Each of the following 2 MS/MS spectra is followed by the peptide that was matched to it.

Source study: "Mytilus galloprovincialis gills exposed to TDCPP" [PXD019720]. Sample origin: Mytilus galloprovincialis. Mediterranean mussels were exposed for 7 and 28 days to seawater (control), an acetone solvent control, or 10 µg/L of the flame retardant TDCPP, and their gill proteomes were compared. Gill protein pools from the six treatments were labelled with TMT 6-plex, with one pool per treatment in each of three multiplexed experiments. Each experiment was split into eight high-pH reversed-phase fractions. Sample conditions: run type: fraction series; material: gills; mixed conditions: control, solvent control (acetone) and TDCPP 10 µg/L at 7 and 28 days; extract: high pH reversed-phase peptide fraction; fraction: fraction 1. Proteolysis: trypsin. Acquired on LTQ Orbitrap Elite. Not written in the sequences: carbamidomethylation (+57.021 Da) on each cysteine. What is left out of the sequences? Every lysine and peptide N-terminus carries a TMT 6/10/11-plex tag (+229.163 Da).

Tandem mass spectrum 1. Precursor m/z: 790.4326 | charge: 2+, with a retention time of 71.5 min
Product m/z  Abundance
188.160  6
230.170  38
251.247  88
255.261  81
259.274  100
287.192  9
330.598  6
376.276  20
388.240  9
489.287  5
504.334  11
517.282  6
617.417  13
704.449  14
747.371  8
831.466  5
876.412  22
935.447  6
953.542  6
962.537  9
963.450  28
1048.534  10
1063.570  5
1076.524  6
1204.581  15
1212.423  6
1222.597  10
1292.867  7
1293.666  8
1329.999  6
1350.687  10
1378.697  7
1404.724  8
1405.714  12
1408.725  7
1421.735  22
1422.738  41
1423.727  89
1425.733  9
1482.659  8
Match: GTETEESLQK (very strong)
Formula: C61[13C]8H116N14[15N]2O25; Calculated mass: 1578.8507 Da; Cleavages seen: 9 of 9
Annotated peaks: tag ion at 230.170, b1 at 287.192, y1 at 376.276, b2 at 388.240, a3 at 489.287, y2 at 504.334, b3 at 517.282, y3 at 617.417, y4 at 704.449, b5 at 747.371, b6 at 876.412, a7 at 935.447, y6 at 962.537, b7 at 963.450, a8 at 1048.534, y7 at 1063.570, b8 at 1076.524, b9 at 1204.581, y9 at 1293.666

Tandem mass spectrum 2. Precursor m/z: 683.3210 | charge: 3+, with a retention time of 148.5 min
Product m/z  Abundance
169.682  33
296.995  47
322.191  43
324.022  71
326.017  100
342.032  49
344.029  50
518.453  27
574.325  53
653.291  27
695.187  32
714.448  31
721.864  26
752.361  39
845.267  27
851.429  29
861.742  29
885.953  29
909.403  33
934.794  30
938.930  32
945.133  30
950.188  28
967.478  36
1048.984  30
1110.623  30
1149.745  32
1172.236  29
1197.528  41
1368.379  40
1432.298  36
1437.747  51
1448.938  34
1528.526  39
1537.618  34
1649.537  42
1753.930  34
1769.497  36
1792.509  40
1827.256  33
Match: GVMGYTEDDVVSEDFR (strong)
Formula: C85[13C]4H135N20[15N]O32S; Calculated mass: 2046.9407 Da; Cleavages seen: 6 of 15
Annotated peaks: y2 at 322.191, b4 at 574.325, y5 at 653.291, y6 at 752.361, y7 at 851.429, b7 at 967.478, b9 at 1197.528